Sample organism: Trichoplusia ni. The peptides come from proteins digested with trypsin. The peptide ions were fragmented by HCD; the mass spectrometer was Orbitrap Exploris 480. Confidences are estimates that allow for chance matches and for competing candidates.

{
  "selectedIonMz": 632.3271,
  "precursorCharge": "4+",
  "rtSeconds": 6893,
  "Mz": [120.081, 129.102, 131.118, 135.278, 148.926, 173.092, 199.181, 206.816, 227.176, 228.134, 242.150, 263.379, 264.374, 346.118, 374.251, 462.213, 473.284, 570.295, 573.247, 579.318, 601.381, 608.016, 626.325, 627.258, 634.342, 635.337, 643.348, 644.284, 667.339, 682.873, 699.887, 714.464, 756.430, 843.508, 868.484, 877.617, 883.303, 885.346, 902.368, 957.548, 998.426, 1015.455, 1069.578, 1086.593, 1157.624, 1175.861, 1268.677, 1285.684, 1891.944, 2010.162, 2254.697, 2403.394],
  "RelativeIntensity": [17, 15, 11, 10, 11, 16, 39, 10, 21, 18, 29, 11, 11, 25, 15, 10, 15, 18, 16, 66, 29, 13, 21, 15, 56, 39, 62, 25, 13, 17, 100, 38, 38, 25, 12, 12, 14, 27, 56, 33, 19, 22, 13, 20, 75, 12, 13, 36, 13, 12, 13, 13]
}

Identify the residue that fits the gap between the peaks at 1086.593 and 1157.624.
The difference is 71.031, which corresponds to alanine (A), residue mass 71.037.

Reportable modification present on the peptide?
Yes (carbamidomethylation on C3).

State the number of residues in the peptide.
22 residues long.

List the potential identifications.
#1 INC(+57.02)GQAEELIIQAENELNLARK (99%)

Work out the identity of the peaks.
374.251 y3, 601.381 y5, 714.464 y6, 843.508 y7, 957.548 y8, 1086.593 y9, 1157.624 y10, 579.318 y10²⁺, 1285.684 y11, 643.348 y11²⁺, 699.887 y12²⁺, 756.430 y13²⁺, 228.134 b2, 573.247 b5, 644.284 b6, 902.368 b8, 1015.455 b9, 129.102 y1-H2O, 1069.578 y9-NH3, 1268.677 y11-NH3, 634.342 y11-H2O²⁺, 868.484 y15-H2O²⁺, 627.258 b6-NH3, 885.346 b8-NH3, 998.426 b9-NH3, 199.181 internal LI-CO, 227.176 internal LI, 242.150 internal IQ, 346.118 internal C(+57.02)GQ

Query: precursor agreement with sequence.
From the calculated m/z, 632.3300, an error of -4.5 ppm follows.